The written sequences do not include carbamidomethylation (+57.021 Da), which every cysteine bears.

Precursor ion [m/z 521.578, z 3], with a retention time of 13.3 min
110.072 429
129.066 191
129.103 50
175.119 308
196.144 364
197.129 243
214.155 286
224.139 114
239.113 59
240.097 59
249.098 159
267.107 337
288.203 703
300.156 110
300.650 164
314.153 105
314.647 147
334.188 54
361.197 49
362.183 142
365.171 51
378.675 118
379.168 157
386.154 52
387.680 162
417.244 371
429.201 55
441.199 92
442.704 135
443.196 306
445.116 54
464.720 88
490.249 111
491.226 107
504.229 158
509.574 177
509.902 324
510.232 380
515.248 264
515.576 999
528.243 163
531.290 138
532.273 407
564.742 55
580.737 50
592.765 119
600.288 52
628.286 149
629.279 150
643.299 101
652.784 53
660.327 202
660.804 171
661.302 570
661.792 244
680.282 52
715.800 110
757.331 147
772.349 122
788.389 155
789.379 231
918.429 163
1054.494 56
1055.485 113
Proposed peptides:
- QIHEHEQEN[+0.9840]ELR (0.70)
- QIHEHEQ[+0.9840]ENELR (0.30)
Positional isomers that this scan does not fully resolve.
Protein match: Serine/threonine-protein kinase TAO3 (TAOK3, Q9H2K8)
Fragment ions, taking the likeliest candidate:
110.072 imm. H
175.119 y1
214.155 a2
224.139 b2-H2O
239.113 internal-HE-CO
249.098 internal-HE-H2O
267.107 internal-HE
288.203 y2
314.153 b5-H2O++
314.647 b5-NH3++
361.197 b3-H2O
362.183 b3-NH3
378.675 b6-H2O++
379.168 b6-NH3++
387.680 b6++
417.244 y3
441.199 y10+++
442.704 b7-H2O++
443.196 b7-NH3++
490.249 b4-H2O
491.226 b4-NH3
515.248 y4-NH3
515.576 prec-H2O+++
528.243 y8++
532.273 y4
564.742 b9-H2O++
592.765 y9++
628.286 b5-NH3
643.299 y5-H2O
652.784 y10-NH3++
661.302 y5
757.331 b6-NH3
772.349 y6-NH3
789.379 y6
918.429 y7
1055.485 y8

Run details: Taxonomy: Homo sapiens. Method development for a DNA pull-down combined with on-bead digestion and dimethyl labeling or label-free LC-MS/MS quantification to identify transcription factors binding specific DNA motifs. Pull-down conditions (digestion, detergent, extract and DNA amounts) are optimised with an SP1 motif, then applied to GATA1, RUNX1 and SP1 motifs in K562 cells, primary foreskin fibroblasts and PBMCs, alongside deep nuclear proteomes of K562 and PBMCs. Recorded for this sample: material: peripheral blood mononuclear cell nuclear extract; treatment: none (nuclear proteome); extract: nuclear extract, FASP digest; method: label-free, SAX fractionation; fraction: SAX pH 4. The digest was prepared with trypsin. Fragmentation: HCD.